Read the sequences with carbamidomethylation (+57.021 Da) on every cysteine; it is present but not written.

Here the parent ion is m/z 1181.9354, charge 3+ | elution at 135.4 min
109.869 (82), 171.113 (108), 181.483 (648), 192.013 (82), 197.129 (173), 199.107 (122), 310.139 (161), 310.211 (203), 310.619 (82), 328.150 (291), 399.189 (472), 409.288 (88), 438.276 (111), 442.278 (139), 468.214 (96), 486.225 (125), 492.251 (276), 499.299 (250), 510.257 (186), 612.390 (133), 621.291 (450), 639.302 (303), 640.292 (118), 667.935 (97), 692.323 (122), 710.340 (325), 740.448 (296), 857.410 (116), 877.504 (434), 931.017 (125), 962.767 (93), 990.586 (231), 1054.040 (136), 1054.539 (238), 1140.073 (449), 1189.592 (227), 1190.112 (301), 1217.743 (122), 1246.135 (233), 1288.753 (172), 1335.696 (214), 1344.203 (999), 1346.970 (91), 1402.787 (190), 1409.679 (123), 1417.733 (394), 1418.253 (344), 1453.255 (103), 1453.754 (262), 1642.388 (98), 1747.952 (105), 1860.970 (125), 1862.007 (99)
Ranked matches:
1. [-17.0265]-QLSPTEAFPVLVGDMDNSGSLNAQVIHQLGPGLR, probability 99%
Modified residues: cyclisation to pyroglutamate on the N-terminus
Precursor mass error: +0.5 ppm
Intensity explained: 75%
From protein: Mitochondrial import receptor subunit TOM40 homolog (TOMM40, O96008)
Location: 140-173
Fragment ions: 171.113 (LG internal); 197.129 (a2); 199.107 (PT internal); 310.139 (PTE-18 internal); 310.211 (PVL internal); 328.150 (PTE internal); 399.189 (PTEA internal); 442.278 (y4); 492.251 (b5-18); 499.299 (y5); 510.257 (b5); 612.390 (y6); 621.291 (b6-18); 639.302 (b6); 692.323 (b7-18); 710.340 (b7); 740.448 (y7); 857.410 (b8); 877.504 (y8); 931.017 (y18^2); 990.586 (y9); 1054.040 (y20^2); 1054.539 (y20^2+i); 1140.073 (y22^2); 1189.592 (y23^2); 1246.135 (y24^2); 1288.753 (y12); 1335.696 (y26-17^2); 1344.203 (y26^2); 1402.787 (y13); 1417.733 (y27^2); 1453.255 (y28^2); 1453.754 (y28^2+i); 1860.970 (y18)

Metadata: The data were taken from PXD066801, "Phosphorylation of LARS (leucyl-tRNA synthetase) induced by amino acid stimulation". Material from Homo sapiens was analysed. Sample details: strain: HEK293T; material: cells; genotype: overexpression of FLAG-tagged LARS; extract: anti-FLAG affinity purification, in-gel digest of LARS band. The digest was prepared with trypsin. The measurements were made on Orbitrap Eclipse.